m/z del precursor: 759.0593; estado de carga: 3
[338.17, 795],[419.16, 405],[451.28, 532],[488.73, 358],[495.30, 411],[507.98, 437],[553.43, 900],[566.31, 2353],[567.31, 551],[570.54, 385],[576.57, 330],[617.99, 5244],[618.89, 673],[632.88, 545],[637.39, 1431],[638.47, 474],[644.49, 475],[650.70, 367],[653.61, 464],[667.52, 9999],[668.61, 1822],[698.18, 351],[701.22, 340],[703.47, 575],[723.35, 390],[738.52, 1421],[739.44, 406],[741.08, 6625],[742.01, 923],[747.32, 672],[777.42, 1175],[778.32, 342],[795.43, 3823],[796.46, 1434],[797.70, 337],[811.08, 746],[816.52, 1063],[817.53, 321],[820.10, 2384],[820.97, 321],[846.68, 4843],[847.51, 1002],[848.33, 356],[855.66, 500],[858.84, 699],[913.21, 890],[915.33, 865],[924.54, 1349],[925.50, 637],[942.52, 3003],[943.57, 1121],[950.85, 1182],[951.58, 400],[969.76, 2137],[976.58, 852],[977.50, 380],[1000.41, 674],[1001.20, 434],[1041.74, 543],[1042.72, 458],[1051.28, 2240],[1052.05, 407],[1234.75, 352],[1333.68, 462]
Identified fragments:
y2: 338.17
y3: 451.28
y4: 566.31
y5: 637.39
y6: 738.52
y7: 795.43
y8: 942.52
b4: 703.47
b5: 816.52
b6: 976.58
b7²⁺: 553.43
b8: 1234.75
b8²⁺: 617.99
b9: 1333.68
b9²⁺: 667.52
b10²⁺: 741.08
b12²⁺: 820.10
b13²⁺: 855.66
b14²⁺: 913.21
b15²⁺: 969.76
b16²⁺: 1051.28
y7-H2O: 777.42
b12-H2O²⁺: 811.08
b13-H2O²⁺: 846.68
y4 13C: 567.31
y5 13C: 638.47
y6 13C: 739.44
y7-H2O 13C: 778.32
y7 13C: 796.46
b5 13C: 817.53
y8 13C: 943.57
b6 13C: 977.50
Proposed sequence: [TMTpro]-GLLDLC[Carbamidomethyl]EEVFGTADLYR (0.99)
Error: +1.5 ppm | Share of listed intensity explained: 76% | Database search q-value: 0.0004 | Protein match: DnaJ homolog subfamily C member 9 (DNAJC9, Q8WXX5) | Location: 2-18 | Stretches of unproven order: G1-D4

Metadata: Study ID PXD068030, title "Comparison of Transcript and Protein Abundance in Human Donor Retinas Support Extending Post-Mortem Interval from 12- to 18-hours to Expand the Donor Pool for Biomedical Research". Biological source: Homo sapiens. Sample details: material: retina (macular punch inferior to fovea); mixed in multiplex: post-mortem interval 12 h and 18 h, 7 donors; fraction: high pH fraction 28% acetonitrile. Protease used: trypsin. Spectra from Orbitrap Eclipse, fragmentation method CID. Fragment m/z values are accurate only to about 0.5.